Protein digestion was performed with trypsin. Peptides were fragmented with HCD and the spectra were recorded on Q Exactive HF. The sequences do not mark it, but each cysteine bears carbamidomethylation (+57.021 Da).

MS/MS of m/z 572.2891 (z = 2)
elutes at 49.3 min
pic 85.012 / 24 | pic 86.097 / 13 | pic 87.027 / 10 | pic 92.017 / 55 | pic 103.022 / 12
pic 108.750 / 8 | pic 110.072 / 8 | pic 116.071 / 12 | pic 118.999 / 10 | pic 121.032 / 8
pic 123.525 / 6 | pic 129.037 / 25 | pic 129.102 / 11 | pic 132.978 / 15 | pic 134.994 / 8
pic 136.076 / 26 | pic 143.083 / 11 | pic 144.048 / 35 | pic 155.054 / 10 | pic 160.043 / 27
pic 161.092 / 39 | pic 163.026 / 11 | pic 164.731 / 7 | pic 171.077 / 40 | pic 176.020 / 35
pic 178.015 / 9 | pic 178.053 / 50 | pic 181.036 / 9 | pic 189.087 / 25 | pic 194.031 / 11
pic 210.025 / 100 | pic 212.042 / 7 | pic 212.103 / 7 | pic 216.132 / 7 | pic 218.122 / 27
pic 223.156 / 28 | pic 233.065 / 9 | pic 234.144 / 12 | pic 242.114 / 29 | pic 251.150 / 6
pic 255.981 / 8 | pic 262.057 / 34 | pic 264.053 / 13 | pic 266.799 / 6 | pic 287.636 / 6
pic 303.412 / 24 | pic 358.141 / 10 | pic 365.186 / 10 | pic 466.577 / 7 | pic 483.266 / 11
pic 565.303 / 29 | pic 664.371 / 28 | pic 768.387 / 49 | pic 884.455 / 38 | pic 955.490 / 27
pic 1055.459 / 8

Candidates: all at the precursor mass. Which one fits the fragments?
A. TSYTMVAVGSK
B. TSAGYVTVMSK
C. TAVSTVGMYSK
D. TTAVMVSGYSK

B
Matched b and y ions by option: 3 for A, 7 for B, 1 for C and 1 for D.

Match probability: 99%
Peak identities:
  234.144 y2
  365.186 y3
  565.303 y5
  664.371 y6
  884.455 y8
  955.490 y9
  189.087 b2
  129.102 y1-H2O
  216.132 y2-H2O
  171.077 b2-H2O
  242.114 b3-H2O
  161.092 a2
  136.076 immonium Y